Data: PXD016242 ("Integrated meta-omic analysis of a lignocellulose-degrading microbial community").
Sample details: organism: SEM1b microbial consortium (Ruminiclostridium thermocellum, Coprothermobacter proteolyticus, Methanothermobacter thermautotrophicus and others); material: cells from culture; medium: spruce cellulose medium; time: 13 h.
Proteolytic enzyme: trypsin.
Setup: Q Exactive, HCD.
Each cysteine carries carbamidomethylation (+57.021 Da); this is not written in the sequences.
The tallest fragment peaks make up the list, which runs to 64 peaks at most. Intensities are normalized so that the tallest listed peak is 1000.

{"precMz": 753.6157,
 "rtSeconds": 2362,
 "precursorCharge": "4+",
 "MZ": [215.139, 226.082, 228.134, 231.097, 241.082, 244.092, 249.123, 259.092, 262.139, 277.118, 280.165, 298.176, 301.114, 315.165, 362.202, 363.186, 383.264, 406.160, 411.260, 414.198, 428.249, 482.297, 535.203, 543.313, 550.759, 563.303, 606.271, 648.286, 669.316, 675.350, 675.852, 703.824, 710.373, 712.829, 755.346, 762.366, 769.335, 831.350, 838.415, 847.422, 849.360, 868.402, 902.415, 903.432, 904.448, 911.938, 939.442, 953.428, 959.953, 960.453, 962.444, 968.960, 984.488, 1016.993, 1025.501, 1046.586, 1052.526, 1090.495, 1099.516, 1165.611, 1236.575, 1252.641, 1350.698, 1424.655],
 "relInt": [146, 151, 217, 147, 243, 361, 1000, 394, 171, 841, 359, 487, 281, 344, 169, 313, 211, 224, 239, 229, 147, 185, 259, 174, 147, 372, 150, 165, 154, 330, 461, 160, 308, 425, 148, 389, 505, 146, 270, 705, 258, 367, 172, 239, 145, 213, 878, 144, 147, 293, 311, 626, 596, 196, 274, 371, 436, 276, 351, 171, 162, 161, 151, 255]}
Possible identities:
#1 FEEELSNLLNEGLVSTHDHHFSLTDK (confidence 0.99)
PTMs: none
Chemical formula: C132H199N35O46
Theoretical neutral mass: 3010.4308 Da
Explained intensity: 65%
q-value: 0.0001
From protein: N(4)-bis(aminopropyl)spermidine synthase (bpsA, B5Y8E1)
Residues: 33-58
Observed mass: 3010.434 Da
Fragment assignments:
262.14 → y2
363.19 → y3
563.30 → y5
710.37 → y6
847.42 → y7
984.49 → y8
1099.52 → y9
1236.58 → y10
669.32 → y11++
1424.66 → y12
712.83 → y12++
762.37 → y13++
911.94 → y16++
968.96 → y17++
1025.50 → y18++
277.12 → b2
406.16 → b3
535.20 → b4
648.29 → b5
849.36 → b7
962.44 → b8
703.82 → y12-H2O++
838.42 → y15-H2O++
903.43 → y16-NH3++
959.95 → y17-H2O++
960.45 → y17-NH3++
1016.99 → y18-NH3++
831.35 → b7-H2O
249.12 → a2
215.14 → int LT
226.08 → int NE-H2O
228.13 → int NL
231.10 → int EE-CO
241.08 → int EE-H2O
244.09 → int NE
259.09 → int EE
301.11 → int NEG
315.17 → int LSN
414.20 → int LNEG
428.25 → int LSNL